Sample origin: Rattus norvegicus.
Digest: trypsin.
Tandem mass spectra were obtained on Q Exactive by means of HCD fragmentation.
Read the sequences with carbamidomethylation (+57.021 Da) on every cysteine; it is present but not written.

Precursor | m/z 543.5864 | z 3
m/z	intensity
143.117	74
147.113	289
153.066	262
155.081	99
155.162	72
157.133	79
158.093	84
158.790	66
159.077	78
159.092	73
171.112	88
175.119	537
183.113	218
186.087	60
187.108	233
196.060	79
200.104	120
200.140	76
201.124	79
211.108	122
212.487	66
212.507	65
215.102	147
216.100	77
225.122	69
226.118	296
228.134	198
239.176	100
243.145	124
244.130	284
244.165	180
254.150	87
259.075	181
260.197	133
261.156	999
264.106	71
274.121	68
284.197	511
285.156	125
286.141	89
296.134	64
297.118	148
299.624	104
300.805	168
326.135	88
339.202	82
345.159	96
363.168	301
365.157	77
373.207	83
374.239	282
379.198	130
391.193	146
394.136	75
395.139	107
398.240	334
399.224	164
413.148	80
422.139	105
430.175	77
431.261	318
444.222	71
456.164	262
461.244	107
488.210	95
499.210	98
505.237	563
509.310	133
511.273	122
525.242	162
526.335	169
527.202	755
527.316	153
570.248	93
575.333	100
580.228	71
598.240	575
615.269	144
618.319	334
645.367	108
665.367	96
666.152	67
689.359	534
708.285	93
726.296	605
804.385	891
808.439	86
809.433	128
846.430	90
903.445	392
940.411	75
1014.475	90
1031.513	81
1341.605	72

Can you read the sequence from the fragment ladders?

In neutral form, the 3+ precursor at m/z 543.5864 has a mass of 1627.737 Da.

y fragments, read from the C-terminus, starting with one water and one proton (19.018):
y1 175.119: +156.101 = R
y3 391.193: +216.074 = possibly D + T, or E + S (order not shown)
y4 505.237: +114.044 = N
y5 618.319: +113.082 = L/I
y6 689.359: +71.040 = A
y7 804.385: +115.026 = D
y8 903.445: +99.060 = V
y9 1031.513: +128.068 = Q
From: last y ion; to: whole peptide (MH+); difference: 597.23 = a gap of unknown composition

Reading from the N-terminal end, the b series starts at a proton (1.007):
b? 296.134: +295.127 = a gap of unknown composition
b? 456.164: +160.030 = C(+57.02)
b? 527.202: +71.038 = A
b? 598.240: +71.038 = A
b? 726.296: +128.056 = Q

Result: (295.127 Da)CAAQVDALN(216.074 Da)R, incomplete where a mass is shown. L = Leu or Ile.

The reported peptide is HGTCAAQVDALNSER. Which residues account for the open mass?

HGT weighs 295.128, for the gap of 295.127.
SE weighs 216.075, for the gap of 216.074.
Total: 1627.737 Da calculated, 1627.737 Da from the precursor.

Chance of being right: 99%
Assignments: 175.119 y1 +R, 391.193 y3 +SE, 505.237 y4 +N, 618.319 y5 +L, 689.359 y6 +A, 804.385 y7 +D, 903.445 y8 +V, 1031.513 y9 +Q, 296.134 b3 +HGT, 456.164 b4 +C, 527.202 b5 +A, 264.106 b5^2, 598.240 b6 +A, 299.624 b6^2, 726.296 b7 +Q, 158.093 y1-NH3, 488.210 y4-NH3, 1014.475 y9-NH3, 580.228 b6-H2O, 708.285 b7-H2O, 499.210 a5, 570.248 a6, 286.141 internal VDA, 399.224 internal VDAL